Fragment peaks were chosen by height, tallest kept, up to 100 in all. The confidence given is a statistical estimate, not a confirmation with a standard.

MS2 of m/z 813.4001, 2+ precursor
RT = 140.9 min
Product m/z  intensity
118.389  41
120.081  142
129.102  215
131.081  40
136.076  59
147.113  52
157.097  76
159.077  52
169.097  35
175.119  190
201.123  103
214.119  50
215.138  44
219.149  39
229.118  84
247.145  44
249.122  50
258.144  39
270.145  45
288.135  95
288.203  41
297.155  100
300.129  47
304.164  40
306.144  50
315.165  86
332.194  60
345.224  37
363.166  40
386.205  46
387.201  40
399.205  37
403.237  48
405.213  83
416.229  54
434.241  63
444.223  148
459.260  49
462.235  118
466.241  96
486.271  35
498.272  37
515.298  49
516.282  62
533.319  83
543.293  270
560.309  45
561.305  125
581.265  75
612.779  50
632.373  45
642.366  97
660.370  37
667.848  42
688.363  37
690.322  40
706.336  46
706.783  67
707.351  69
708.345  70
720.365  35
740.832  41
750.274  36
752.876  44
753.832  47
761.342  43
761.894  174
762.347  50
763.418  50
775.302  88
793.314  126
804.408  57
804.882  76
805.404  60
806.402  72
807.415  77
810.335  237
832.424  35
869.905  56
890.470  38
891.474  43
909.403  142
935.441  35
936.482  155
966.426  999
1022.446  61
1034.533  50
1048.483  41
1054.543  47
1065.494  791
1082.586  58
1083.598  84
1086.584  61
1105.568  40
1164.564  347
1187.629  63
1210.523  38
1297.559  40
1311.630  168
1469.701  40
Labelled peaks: {"imm F": 120.08, "a2": 129.10, "int GT-CO": 131.08, "imm Y": 136.08, "b2": 157.10, "int GT": 159.08, "y1": 175.12, "b3": 214.12, "int FV-CO": 219.15, "int FV": 247.15, "int TF": 249.12, "int VGT": 258.14, "int GTF-H2O": 288.14, "b4-H2O": 297.16, "int GTF": 306.14, "b4": 315.17, "int VGTF": 405.21, "a5": 434.24, "b5-H2O": 444.22, "b5": 462.24, "y3": 466.24, "b6-H2O": 543.29, "b6": 561.31, "y4": 581.27, "a7": 632.37, "b7-H2O": 642.37, "b7": 660.37, "y6-NH3": 793.31, "precursor-NH3^2": 804.88, "y6": 810.34, "y7": 909.40, "y8": 966.43, "y9": 1065.49, "y10": 1164.56, "y11": 1311.63, "y13": 1469.70}
Best match: GVGTFVVGVNDDQYR
Confidence in the match: 0.99
Runners-up: none found
Mods: none; Formula: C71H108N20O24; Precursor error: +0.7 ppm; Cleavages seen: 11 of 14; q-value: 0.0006; Residues the ladder does not order: G1-V2, N10-D11, Q13-Y14

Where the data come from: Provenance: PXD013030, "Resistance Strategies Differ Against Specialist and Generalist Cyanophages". The sample: organism: Synechococcus; treatment: uninfected. Protease used: trypsin. Setup: Q Exactive, HCD.